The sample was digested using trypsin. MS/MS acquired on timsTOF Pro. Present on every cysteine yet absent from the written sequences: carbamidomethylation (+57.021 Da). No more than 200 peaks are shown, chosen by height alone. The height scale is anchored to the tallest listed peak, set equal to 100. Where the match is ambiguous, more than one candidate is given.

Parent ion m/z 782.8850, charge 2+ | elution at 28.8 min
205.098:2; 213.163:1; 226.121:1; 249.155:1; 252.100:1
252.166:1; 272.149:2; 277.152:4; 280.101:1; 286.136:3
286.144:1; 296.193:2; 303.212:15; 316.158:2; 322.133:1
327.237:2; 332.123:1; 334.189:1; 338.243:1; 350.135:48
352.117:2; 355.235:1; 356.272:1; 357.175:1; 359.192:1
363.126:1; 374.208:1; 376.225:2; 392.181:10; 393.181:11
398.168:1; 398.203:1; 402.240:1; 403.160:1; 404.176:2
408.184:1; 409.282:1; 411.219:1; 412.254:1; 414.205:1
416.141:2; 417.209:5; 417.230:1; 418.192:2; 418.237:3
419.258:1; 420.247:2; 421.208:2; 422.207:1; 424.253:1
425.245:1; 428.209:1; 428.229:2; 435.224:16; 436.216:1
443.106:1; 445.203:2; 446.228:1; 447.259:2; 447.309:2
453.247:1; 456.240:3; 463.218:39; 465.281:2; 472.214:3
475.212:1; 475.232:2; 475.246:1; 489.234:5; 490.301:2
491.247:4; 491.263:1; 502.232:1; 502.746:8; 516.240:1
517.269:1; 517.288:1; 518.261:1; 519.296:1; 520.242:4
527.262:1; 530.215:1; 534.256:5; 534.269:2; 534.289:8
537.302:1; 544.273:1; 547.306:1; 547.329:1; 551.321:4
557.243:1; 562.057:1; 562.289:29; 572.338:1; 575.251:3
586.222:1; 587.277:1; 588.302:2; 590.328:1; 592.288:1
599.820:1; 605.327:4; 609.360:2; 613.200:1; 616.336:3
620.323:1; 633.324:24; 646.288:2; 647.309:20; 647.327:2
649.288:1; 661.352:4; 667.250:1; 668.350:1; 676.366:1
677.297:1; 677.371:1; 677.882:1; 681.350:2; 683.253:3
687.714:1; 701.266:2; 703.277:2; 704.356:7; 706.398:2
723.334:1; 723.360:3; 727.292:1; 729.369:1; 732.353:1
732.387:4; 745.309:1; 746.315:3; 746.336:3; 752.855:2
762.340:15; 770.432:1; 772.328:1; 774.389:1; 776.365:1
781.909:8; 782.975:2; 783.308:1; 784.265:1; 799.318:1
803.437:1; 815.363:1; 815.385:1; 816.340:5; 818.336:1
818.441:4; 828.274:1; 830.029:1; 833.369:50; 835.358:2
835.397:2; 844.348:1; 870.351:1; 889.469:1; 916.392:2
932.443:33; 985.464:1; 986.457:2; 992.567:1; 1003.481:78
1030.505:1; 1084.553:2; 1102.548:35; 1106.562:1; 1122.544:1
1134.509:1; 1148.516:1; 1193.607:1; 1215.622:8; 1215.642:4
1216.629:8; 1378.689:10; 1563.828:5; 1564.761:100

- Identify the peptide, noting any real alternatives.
  ADYLVAVADNDDKR
Estimated probability: 99%

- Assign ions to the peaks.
  1564.76 is prec; 1003.48 is y9; 833.37 is y7; 350.14 is b3; 463.22 is b4; 1102.55 is y10; 932.44 is y8; 562.29 is b5; 633.32 is b6; 647.31 is y5; 435.22 is a4; 303.21 is y2; 762.34 is y6; 1378.69 is y12; 392.18 is internal DYL; 534.29 is a5; 816.34 is y7-NH3; 605.33 is a6; 732.39 is b7; 491.25 is internal DYLV; 1215.64 is y11; 418.24 is y3; 447.26 is internal YLVA; 445.20 is b4-H2O; 376.23 is internal YLV; 1084.55 is y10-H2O; 986.46 is y9-NH3; 416.14 is internal ADND; 681.35 is y12-NH3++; 357.18 is internal AVAD; 516.24 is y4-NH3; 985.46 is y9-H2O; 803.44 is b8; 815.36 is y7-H2O; 745.31 is y6-NH3; 408.18 is y7-H2O++; 544.27 is b5-H2O; 332.12 is b3-H2O

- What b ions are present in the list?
  b3, b4, b5, b6, b7 and b8.